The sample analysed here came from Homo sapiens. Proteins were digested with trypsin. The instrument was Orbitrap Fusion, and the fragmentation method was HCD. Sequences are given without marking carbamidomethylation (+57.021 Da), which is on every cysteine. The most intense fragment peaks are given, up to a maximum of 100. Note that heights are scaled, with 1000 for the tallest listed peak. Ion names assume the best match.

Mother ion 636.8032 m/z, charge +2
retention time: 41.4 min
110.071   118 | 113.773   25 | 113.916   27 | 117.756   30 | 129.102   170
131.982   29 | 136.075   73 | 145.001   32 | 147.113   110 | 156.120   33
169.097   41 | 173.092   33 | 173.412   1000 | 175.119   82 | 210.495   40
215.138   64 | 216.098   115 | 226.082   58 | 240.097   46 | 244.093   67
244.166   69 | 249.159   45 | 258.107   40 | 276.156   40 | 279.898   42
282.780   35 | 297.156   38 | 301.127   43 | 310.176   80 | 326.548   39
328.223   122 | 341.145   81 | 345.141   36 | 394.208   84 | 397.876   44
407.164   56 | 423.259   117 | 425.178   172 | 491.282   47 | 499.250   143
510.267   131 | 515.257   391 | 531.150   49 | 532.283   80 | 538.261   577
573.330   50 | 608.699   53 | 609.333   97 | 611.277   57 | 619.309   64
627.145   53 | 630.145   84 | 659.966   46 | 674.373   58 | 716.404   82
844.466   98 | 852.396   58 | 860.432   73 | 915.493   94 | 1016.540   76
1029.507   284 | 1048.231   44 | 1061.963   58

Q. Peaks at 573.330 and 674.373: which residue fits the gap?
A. A residue mass of 101.048, that of threonine (T), matches the observed gap of 101.043.

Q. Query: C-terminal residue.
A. K = lysine.

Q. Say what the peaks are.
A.
147.113 → y1
276.156 → y2
573.330 → y5
674.373 → y6
1029.507 → y9
515.257 → y9²⁺
244.093 → b2
341.145 → b3
129.102 → y1-H2O
226.082 → b2-H2O
216.098 → a2

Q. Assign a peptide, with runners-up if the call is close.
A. NEPEETPSIEK (0.99)